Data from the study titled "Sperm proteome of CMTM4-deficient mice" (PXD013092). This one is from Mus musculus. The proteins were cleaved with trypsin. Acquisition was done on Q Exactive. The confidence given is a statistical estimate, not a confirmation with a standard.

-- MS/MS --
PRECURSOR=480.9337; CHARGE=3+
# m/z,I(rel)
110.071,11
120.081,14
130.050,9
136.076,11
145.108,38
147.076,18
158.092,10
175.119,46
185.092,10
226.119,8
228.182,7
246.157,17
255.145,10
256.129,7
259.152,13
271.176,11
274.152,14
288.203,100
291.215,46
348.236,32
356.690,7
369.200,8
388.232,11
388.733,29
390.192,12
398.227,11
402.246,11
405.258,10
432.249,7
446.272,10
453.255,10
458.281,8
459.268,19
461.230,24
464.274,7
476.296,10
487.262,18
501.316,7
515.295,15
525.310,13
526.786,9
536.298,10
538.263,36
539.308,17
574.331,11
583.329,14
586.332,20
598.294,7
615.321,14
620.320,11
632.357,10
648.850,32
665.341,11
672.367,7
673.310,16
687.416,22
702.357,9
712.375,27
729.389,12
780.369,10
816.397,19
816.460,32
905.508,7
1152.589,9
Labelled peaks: tag ion = 145.108, y1+ = 291.215, y2-NH3+ = 388.232, b4++ = 388.733, y2+ = 405.258, b5++ = 453.255, y6++ = 526.786, y3+ = 536.298, y7++ = 583.329, y4+ = 665.341, y5+ = 780.369, b5+ = 905.508
Likeliest peptide: [iTRAQ4plex]-MLK[iTRAQ4plex]DEMNK[iTRAQ4plex], 0.99
Monoisotopic mass: 1439.7842 Da
Explained intensity: 19%
Cleavages seen: 7 of 7
From protein: Outer dense fiber protein 2 (Odf2, A3KGV1)
Position in protein: 573-580
Order not shown by the fragments: none